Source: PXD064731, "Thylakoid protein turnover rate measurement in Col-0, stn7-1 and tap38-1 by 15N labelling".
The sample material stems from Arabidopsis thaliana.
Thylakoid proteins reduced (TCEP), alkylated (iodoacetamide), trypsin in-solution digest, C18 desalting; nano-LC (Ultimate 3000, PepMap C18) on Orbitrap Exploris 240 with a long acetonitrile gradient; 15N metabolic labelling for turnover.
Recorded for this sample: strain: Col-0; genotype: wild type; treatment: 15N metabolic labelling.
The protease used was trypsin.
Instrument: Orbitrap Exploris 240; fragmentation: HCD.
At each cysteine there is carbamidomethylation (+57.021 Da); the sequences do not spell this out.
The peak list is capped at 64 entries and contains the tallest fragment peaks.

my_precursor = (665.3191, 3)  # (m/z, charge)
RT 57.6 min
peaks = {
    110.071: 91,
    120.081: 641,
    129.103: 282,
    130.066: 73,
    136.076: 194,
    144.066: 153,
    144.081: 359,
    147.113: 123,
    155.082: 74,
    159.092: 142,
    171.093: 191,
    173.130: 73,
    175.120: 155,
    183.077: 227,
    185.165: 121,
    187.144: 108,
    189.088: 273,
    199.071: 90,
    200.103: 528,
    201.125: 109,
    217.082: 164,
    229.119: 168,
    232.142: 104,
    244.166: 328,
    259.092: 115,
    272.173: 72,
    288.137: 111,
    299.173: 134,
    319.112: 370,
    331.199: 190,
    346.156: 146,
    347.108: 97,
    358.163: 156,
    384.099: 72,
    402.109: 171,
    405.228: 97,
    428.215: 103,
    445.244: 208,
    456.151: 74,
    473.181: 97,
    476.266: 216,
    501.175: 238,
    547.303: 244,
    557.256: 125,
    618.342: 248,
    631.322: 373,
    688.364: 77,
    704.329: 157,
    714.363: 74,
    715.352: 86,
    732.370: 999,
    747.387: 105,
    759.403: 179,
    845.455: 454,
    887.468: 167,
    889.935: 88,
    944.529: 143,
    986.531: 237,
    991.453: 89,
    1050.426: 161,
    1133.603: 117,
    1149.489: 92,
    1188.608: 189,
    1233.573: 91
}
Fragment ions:
175.120  y1 +R
405.228  y3 +VM
476.266  y4 +A
547.303  y5 +A
618.342  y6 +A
747.387  y7 +Q[+0.9840]
991.453  y9 +DE
1233.573  y11 +EL
217.082  b2 +DT
199.071  b2-H2O
189.088  a2
Proposed sequence: DTSTEVKELDEQ[+0.9840]AAAVMR
Confidence: 0.90
Modified residues: deamidation on Q12 | Theoretical neutral mass: 1992.9310 Da | Error: +2.2 ppm | Share of listed intensity explained: 15% | Bond coverage: 9 of 17 | Observed mass: 1992.935 Da